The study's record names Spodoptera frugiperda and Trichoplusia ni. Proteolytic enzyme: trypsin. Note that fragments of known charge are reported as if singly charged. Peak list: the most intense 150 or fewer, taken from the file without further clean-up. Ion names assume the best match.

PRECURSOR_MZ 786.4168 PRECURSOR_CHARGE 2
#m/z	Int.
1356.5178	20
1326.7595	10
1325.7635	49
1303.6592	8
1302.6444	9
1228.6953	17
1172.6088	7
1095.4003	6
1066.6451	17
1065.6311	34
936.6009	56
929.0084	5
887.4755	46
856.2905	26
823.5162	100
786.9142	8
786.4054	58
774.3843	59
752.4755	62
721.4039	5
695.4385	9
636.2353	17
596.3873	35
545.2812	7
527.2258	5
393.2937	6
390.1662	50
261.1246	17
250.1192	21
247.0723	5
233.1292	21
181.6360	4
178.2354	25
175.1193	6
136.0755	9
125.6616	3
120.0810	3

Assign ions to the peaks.
136.0755,imm Y
233.1292,internal-PY-CO
247.0723,b2
261.1246,internal-PY
390.1662,internal-PYE
596.3873,y5
636.2353,b5
752.4755,y7
823.5162,y8
936.6009,y9
1065.6311,y10
1228.6953,y11
1325.7635,y12
1326.7595,y12 isotope

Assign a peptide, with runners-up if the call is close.
MDPYEIAGVPRPVK
How sure: 0.99
Other candidates: none

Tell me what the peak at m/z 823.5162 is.
The ion y8 accounts for m/z 823.5162: the last 8 residues (AGVPRPVK), charge 1+.

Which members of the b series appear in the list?
b2 and b5.